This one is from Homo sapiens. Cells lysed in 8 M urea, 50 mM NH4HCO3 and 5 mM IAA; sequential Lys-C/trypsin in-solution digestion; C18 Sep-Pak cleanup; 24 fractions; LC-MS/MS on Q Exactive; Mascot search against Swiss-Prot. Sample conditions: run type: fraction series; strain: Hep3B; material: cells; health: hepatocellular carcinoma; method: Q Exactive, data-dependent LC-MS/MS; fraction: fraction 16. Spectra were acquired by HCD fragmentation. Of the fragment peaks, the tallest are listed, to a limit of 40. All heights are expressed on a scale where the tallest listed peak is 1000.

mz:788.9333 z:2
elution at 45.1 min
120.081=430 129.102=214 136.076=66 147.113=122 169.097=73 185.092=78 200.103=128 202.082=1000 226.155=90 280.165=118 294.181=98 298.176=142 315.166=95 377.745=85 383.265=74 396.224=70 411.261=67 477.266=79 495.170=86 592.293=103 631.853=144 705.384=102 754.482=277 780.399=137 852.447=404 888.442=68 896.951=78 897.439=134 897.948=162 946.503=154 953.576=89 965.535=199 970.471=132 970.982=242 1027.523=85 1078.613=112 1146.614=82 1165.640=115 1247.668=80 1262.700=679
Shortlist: {"SNIPSLIFLDATTGK": "99%"}
Formula: C71H117N17O23
Theoretical neutral mass: 1575.8508 Da
Precursor mass error: +0.8 ppm
Cleavages seen: 10 of 14
Protein: Nucleoredoxin (NXN, Q6DKJ4)
Species: Homo sapiens
Stretches of unproven order: S1-N2, A11-G14
Peak identities:
120.081=430[Imm-F] 129.102=214[y_1-18] 136.076=66[?] 147.113=122[y_1] 169.097=73[?] 185.092=78[internal PS] 200.103=128[?] 202.082=1000[b_2] 226.155=90[?] 280.165=118[internal IPS-18] 294.181=98[?] 298.176=142[internal IPS] 315.166=95[b_3] 377.745=85[?] 383.265=74[?] 396.224=70[?] 411.261=67[internal IPSL] 477.266=79[y_5] 495.170=86[?] 592.293=103[y_6] 631.853=144[y_12^2+] 705.384=102[y_7] 754.482=277[?] 780.399=137[?] 852.447=404[y_8] 888.442=68[?] 896.951=78[?] 897.439=134[?] 897.948=162[?] 946.503=154[?] 953.576=89[?] 965.535=199[y_9] 970.471=132[?] 970.982=242[?] 1027.523=85[?] 1078.613=112[y_10] 1146.614=82[?] 1165.640=115[y_11] 1247.668=80[?] 1262.700=679[y_12]